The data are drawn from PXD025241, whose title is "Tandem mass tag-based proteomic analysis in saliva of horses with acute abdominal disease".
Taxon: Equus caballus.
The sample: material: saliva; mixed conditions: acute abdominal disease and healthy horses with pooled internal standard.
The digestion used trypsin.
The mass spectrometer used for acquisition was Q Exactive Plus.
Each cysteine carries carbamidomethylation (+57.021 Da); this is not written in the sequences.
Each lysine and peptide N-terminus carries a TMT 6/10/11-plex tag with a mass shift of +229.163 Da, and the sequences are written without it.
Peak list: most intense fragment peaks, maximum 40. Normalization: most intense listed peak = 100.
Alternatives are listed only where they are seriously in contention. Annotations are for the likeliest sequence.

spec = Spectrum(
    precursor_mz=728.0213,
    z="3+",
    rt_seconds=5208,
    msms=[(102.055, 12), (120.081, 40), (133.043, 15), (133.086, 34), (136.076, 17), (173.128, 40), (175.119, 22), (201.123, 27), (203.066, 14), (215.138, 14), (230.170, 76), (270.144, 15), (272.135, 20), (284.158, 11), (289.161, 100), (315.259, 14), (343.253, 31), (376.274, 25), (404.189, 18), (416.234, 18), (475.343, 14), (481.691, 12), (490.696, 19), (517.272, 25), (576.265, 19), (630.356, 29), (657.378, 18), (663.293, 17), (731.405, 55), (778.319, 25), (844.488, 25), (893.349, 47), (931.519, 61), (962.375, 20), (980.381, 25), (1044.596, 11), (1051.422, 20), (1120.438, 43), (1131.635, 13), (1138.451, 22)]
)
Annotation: 175.12 y_1 | 289.16 y_2 | 404.19 y_3 | 517.27 y_4 | 630.36 y_5 | 731.41 y_6 | 844.49 y_7 | 931.52 y_8 | 1044.60 y_9 | 1131.64 y_10 | 416.23 b_2 | 576.27 b_3 | 663.29 b_4 | 778.32 b_5 | 893.35 b_6 | 980.38 b_7 | 1051.42 b_8 | 1138.45 b_9 | 272.14 y_2-NH3 | 962.38 b_7-H2O | 1120.44 b_9-H2O | 173.13 internal-SI-CO | 201.12 internal-SI | 203.07 internal-SD | 215.14 internal-LT | 102.06 imm E | 133.04 imm C(cam) | 230.17 intact tag
Peptide call: GECSDDSASISLTLLDNR
Confidence: 0.99
Elemental formula: C85[13C]4H149N24[15N]O36S
Calculated monoisotopic mass: 2181.0422 Da
Backbone bonds with an ion: 16 of 17